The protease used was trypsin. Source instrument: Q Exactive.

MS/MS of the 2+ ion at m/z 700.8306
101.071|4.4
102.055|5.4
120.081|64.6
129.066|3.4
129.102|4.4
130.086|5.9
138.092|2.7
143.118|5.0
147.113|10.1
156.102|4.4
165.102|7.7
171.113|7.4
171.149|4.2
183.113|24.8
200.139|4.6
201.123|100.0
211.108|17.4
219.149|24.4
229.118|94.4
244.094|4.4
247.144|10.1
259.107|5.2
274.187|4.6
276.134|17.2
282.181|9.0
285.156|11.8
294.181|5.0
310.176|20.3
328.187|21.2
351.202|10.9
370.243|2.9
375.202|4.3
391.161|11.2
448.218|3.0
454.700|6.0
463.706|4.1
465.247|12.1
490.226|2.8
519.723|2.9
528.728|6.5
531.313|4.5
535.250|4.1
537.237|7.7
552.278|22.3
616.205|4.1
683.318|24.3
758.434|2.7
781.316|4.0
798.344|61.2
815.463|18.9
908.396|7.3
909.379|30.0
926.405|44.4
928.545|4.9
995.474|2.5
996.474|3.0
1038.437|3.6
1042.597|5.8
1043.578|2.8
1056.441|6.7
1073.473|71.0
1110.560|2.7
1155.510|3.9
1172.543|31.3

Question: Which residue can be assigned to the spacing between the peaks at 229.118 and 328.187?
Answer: Spacing 99.069 -> valine (V), residue mass 99.068.

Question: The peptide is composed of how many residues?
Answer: It contains 12 residues.

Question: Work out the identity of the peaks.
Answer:
- 147.11: y1
- 294.18: y2
- 351.20: y3
- 465.25: y4
- 552.28: y5
- 683.32: y6
- 798.34: y7
- 926.41: y8
- 463.71: y8²⁺
- 1073.47: y9
- 537.24: y9²⁺
- 1172.54: y10
- 229.12: b2
- 328.19: b3
- 129.10: y1-H2O
- 130.09: y1-NH3
- 448.22: y4-NH3
- 535.25: y5-NH3
- 781.32: y7-NH3
- 391.16: y7-NH3²⁺
- 908.40: y8-H2O
- 909.38: y8-NH3
- 454.70: y8-H2O²⁺
- 1056.44: y9-NH3
- 528.73: y9-NH3²⁺
- 1155.51: y10-NH3
- 211.11: b2-H2O
- 310.18: b3-H2O
- 102.06: a1
- 201.12: a2
- 219.15: internal VF-CO
- 244.09: internal QD
- 247.14: internal VF
- 276.13: internal FQ
- 375.20: internal VFQ
- 101.07: Imm-Q
- 120.08: Imm-F

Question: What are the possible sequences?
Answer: EVVFQDMSNGFK (99%)

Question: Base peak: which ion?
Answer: The identity of the m/z 201.123 peak is a2: the first 2 residues (EV), charge 1+, minus CO.

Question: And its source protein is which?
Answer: Large ribosomal subunit protein bL31B (rpmE2, Q2SWG5, Burkholderia thailandensis), residues 11 to 22.

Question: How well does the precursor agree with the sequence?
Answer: The deviation from the calculated m/z of 700.8294 is +1.7 ppm.